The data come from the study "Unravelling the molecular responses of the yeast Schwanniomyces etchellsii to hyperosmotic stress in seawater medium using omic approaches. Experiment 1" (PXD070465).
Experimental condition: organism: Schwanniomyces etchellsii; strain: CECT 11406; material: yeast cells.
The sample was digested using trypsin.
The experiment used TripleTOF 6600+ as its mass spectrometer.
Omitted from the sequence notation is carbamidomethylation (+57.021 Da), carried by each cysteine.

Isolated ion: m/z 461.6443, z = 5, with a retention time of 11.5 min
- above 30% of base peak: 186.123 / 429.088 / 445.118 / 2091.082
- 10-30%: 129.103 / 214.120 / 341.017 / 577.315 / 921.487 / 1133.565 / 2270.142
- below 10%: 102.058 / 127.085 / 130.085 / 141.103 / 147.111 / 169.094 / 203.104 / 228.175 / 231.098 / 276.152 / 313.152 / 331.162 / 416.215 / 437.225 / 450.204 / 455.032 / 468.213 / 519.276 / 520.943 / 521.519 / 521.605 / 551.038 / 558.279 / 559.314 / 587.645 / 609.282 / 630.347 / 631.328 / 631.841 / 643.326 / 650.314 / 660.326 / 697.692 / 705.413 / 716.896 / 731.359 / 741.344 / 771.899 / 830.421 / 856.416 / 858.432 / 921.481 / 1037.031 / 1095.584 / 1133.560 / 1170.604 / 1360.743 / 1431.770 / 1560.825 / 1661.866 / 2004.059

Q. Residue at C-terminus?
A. That is lysine (K).

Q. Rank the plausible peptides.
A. NVSDKVTEAVKPDSEKSTLEK (99%)

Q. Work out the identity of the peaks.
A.
129.103 y1-H2O
130.085 y1-NH3
147.111 y1
186.123 a2
203.104 int. TE-CO
214.120 b2
231.098 int. TE
276.152 y2
313.152 int. SDK-H2O
331.162 int. SDK
437.225 b8^2
520.943 y14^3
558.279 y10-H2O^2
559.314 y5-H2O
577.315 y5
587.645 y16^3
630.347 y17^3
631.328 y11^2
697.692 y19^3
705.413 y6
771.899 y14-H2O^2
856.416 b8-NH3
921.487 y8
1037.031 y19-H2O^2
1095.584 y20^2
1133.565 y10
1360.743 y12
1431.770 y13
1560.825 y14
1661.866 y15
2004.059 y18
2091.082 y19

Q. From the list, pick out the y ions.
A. y1, y2, y5, y6, y8, y10, y11, y12, y13, y14, y15, y16, y17, y18, y19 and y20.

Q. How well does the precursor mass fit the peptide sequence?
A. That is an error of -0.2 ppm, since the calculated m/z is 461.6444.

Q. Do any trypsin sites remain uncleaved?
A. Cleavage did not occur after K5 and K16; the total is 2.